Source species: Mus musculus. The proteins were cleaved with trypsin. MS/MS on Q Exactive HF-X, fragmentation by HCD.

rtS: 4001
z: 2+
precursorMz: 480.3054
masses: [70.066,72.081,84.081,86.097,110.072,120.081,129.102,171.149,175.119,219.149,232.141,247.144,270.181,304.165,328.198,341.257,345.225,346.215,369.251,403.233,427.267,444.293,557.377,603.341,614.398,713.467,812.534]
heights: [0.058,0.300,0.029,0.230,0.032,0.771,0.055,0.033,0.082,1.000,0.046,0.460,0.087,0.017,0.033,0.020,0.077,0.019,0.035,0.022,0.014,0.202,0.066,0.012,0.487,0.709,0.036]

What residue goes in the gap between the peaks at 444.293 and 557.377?
The gap is 113.084, which matches leucine or isoleucine (L/I), residue mass 113.084.

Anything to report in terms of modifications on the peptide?
Negative.

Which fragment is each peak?
y1 +R at 175.119; y2 +G at 232.141; y3 +I at 345.225; y4 +V at 444.293; y5 +I at 557.377; y6 +G at 614.398; y7 +V at 713.467; y8 +V at 812.534; b2 +FV at 247.144; b3 +V at 346.215; b4 +G at 403.233; y4-NH3 at 427.267; b3-H2O at 328.198; a2 at 219.149; internal VGI at 270.181; internal VVGI at 369.251; immonium V at 72.081; immonium L/I at 86.097; immonium F at 120.081

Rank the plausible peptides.
FVVGIVIGR
Conf.: very high

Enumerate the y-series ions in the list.
y1, y2, y3, y4, y5, y6, y7 and y8.

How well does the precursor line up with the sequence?
Since the calculated m/z is 480.3055, the error works out to -0.1 ppm.

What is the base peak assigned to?
The annotation at m/z 219.149 is a2, which stands for the first 2 residues (FV), charge 1+, minus CO.